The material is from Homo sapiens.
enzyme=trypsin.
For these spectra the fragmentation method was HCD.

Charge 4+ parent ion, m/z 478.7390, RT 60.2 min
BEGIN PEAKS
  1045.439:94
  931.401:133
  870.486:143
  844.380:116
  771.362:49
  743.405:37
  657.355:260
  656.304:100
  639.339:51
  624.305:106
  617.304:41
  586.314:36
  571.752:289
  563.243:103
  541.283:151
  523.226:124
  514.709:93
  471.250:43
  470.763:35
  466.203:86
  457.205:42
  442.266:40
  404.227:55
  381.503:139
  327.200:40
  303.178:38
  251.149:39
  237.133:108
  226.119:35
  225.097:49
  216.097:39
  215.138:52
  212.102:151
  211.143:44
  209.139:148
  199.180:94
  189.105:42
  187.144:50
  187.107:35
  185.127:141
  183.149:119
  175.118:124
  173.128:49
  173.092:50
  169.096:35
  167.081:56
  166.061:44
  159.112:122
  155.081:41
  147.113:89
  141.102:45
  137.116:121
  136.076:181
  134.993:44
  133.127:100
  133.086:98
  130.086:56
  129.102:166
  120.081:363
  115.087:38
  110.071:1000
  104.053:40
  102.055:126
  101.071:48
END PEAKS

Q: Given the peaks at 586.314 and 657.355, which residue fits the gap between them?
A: Measured gap 71.041 versus residue mass 71.037: a match to alanine (A).

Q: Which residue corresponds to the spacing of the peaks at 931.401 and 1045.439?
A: The separation is 114.038, consistent with asparagine (N) at residue mass 114.043.

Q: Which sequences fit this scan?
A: NTKLEAIPNSGMDHTQR - 99%

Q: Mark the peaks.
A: [(101.07, "imm(Q)"), (102.06, "imm(E)"), (104.05, "imm(M)"), (110.07, "imm(H)"), (175.12, "y1"), (183.15, "int IP-CO"), (185.13, "int AI"), (211.14, "int IP"), (212.10, "int PN"), (216.10, "b2"), (303.18, "y2"), (381.50, "y10+++"), (404.23, "y3"), (442.27, "int KLEA"), (457.21, "y8-H2O++"), (466.20, "y8++"), (514.71, "y9-NH3++"), (523.23, "y9++"), (541.28, "y4"), (563.24, "y10-NH3++"), (571.75, "y10++"), (586.31, "b5"), (639.34, "b6-H2O"), (656.30, "y5"), (657.36, "b6"), (844.38, "y7"), (931.40, "y8"), (1045.44, "y9")]

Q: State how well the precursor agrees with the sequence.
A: From the calculated m/z, 478.7390, an error of 0.0 ppm follows.